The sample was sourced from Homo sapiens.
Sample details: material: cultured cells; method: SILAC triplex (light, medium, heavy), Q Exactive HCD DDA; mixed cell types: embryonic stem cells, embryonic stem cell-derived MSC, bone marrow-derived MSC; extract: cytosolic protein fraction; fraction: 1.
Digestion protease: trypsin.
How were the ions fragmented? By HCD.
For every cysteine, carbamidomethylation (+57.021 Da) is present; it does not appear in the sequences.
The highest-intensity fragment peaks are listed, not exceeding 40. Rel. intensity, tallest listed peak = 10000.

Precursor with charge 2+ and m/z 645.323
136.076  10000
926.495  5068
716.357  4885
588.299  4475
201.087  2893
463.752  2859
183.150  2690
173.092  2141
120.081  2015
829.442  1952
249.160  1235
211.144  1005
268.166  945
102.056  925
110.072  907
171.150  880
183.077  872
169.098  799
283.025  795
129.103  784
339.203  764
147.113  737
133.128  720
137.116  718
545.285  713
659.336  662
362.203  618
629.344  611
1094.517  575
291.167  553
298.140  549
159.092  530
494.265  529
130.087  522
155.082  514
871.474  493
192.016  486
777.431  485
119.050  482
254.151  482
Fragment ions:
a1 102.056
y1-H2O 129.103
y1-NH3 130.087
imm Y 136.076
y1 147.113
int AP 169.098
a2 173.092
b2-H2O 183.077
int PL-CO 183.150
b2 201.087
int PL 211.144
int PLG 268.166
y3 291.167
int APE 298.140
int PLGA 339.203
y4 362.203
y10++ 463.752
y11++ 545.285
y6 588.299
y7 659.336
y8 716.357
y9 829.442
y10 926.495
Shortlist: {"EAYPLGAPEASGK": "99%"}
Mods: none
Matched intensity: 79%
Cleavages seen: 9 of 12
Protein: G-protein coupled receptor 68 (GPR68, Q15743)
Neutral mass: 1288.631 Da